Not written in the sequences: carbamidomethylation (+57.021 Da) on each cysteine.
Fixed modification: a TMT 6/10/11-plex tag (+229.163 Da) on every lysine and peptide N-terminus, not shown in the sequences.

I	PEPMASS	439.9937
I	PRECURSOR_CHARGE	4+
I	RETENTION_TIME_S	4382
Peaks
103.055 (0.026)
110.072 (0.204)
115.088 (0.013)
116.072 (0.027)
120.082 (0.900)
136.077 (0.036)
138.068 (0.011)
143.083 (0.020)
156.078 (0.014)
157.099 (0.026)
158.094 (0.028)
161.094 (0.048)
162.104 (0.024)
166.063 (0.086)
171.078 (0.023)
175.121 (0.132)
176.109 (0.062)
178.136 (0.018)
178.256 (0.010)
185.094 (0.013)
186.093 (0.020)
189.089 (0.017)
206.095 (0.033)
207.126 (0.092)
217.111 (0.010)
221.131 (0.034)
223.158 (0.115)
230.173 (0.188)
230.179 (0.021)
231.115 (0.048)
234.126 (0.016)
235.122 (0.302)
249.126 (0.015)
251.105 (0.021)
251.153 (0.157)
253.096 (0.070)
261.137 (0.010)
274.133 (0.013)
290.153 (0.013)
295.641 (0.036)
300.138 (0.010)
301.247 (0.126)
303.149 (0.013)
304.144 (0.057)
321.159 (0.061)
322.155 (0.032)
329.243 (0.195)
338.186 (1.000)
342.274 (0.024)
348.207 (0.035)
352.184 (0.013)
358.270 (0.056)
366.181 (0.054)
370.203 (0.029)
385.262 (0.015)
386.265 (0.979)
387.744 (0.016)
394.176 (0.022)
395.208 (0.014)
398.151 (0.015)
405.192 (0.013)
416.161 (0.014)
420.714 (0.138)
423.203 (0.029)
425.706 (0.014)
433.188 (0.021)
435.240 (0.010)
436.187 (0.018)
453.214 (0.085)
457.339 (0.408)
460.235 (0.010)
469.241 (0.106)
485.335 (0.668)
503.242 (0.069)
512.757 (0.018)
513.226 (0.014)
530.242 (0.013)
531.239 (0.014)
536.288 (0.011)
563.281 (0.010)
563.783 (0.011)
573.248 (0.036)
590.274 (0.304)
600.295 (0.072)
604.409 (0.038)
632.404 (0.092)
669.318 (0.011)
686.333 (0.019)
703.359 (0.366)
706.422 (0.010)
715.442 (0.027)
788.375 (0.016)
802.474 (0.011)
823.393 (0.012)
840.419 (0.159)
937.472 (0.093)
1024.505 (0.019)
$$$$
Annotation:
* 110.072 = imm. H
* 120.082 = imm. F
* 136.077 = imm. Y
* 157.099 = int(GV)
* 158.094 = y1-17
* 161.094 = int(TS-28)
* 171.078 = int(TS-18)
* 175.121 = y1
* 185.094 = int(SP)
* 189.089 = int(TS)
* 221.131 = int(FT-28)
* 223.158 = int(HL-28)
* 230.173 = whole tag
* 231.115 = int(FT-18)
* 235.122 = y5(3+)
* 249.126 = int(FT)
* 251.153 = int(HL)
* 253.096 = int(HD)
* 295.641 = y4(2+)
* 301.247 = a1
* 304.144 = int(SPH-18)
* 321.159 = y2-17
* 322.155 = int(SPH)
* 329.243 = b1
* 338.186 = y2
* 348.207 = int(PHL)
* 352.184 = y5(2+)
* 358.270 = a2
* 366.181 = int(LHD)
* 386.265 = b2
* 416.161 = int(HDY)
* 420.714 = y6(2+)
* 423.203 = int(TSPH)
* 435.240 = int(SPHL)
* 436.187 = y3-17
* 453.214 = y3
* 457.339 = a3
* 460.235 = y7-18(2+)
* 469.241 = y7(2+)
* 485.335 = b3
* 503.242 = int(HLHD)
* 512.757 = y8(2+)
* 563.281 = y9(2+)
* 563.783 = y9(2+) isotope
* 573.248 = y4-17
* 590.274 = y4
* 600.295 = int(PHLHD)
* 604.409 = a4
* 632.404 = b4
* 686.333 = y5-17
* 703.359 = y5
* 715.442 = b5-18
* 802.474 = b6-18
* 823.393 = y6-17
* 840.419 = y6
* 937.472 = y7
* 1024.505 = y8
Likeliest peptide: VGVFTSPHLHDYR (0.99)
Elemental formula: C78[13C]4H122N21[15N]O21; Error: +11.2 ppm; Matched intensity: 90%; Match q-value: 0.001; Species: Desulfitobacterium hafniense; Order not shown by the fragments: none

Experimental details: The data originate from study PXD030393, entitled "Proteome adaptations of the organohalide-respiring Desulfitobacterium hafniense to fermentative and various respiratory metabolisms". Source species: Desulfitobacterium hafniense DCB-2. Sample details: strain: DCB-2; material: cells; extract: OFF-Gel peptide fraction; fraction: 10. Proteins were proteolysed with trypsin. For these measurements the instrument was Orbitrap Fusion Lumos and fragmentation was done by HCD.